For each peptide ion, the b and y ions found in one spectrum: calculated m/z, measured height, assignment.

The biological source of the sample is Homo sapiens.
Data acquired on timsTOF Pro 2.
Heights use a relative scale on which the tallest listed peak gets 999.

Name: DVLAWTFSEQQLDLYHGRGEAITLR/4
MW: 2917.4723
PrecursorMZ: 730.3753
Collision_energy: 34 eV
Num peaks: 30
288.203 95 y2
328.187 680 b3
389.251 181 y3
399.224 335 b4
486.783 495 y9(2+)
502.335 184 y4
555.312 473 y10(2+)
573.372 196 y5
585.303 284 b5
636.844 242 y11(2+)
686.351 115 b6
693.386 330 y12(2+)
702.414 49 y6
750.900 416 y13(2+)
759.436 343 y7
807.442 463 y14(2+)
871.471 252 y15(2+)
920.451 127 b8
935.500 262 y16(2+)
972.559 127 y9
1000.021 191 y17(2+)
1002.479 130 b17(2+)
1043.537 999 y18(2+)
1049.494 203 b9
1080.529 118 b18(2+)
1109.040 137 b19(2+)
1117.072 335 y19(2+)
1167.595 399 y20(2+)
1173.561 191 b20(2+)
1385.765 24 y12

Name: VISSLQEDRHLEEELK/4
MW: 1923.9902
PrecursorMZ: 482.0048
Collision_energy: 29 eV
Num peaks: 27
213.160 52 b2
260.197 467 y2
380.708 169 y6(2+)
387.224 121 b4
389.239 305 y3
449.237 127 y7(2+)
518.282 552 y4
527.288 296 y8(2+)
583.302 120 b10(2+)
584.801 407 y9(2+)
647.325 475 y5
649.323 660 y10(2+)
704.365 202 b12(2+)
713.352 999 y11(2+)
760.409 346 y6
768.886 17 b13(2+)
769.894 605 y12(2+)
813.410 618 y13(2+)
833.408 86 b14(2+)
856.926 664 y14(2+)
872.436 75 b8
897.468 260 y7
1053.569 101 y8
1168.596 156 y9
1297.638 74 y10
1425.697 204 y11
1538.781 63 y12

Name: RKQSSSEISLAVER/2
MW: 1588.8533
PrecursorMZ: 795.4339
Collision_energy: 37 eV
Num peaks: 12
304.162 701 y2
500.294 245 b4
587.351 999 y5
787.467 193 y7
803.401 193 b7
916.510 254 y8
1003.517 657 b9
1003.542 272 y9
1090.574 350 y10
1177.606 675 y11
1286.706 570 b12
1415.749 430 b13

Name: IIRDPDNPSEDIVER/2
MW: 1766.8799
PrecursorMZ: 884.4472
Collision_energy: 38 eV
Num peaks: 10
498.303 638 b4
516.314 590 y4
710.383 999 b6
824.426 337 b7
847.416 626 y7
1058.511 746 y9
1252.580 638 b11
1270.591 505 y11
1385.618 313 y12
1464.733 493 b13

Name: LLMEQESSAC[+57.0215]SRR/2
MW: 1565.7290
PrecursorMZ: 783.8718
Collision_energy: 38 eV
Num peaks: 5
615.317 492 b5
823.384 830 y7
952.427 591 y8
1080.485 999 y9
1209.528 478 y10

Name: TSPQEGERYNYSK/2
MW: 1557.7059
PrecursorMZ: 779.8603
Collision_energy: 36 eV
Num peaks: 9
397.208 999 y3
511.251 547 y4
830.416 494 y6
1016.480 252 y8
1145.522 442 y9
1162.512 337 b10
1273.581 116 y10
1325.576 599 b11
1370.634 558 y11

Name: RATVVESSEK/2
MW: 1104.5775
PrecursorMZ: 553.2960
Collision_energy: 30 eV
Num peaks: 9
428.262 585 b4
450.219 195 y4
527.330 959 b5
579.262 390 y5
656.373 804 b6
743.405 999 b7
830.437 398 b8
878.447 422 y8
959.479 901 b9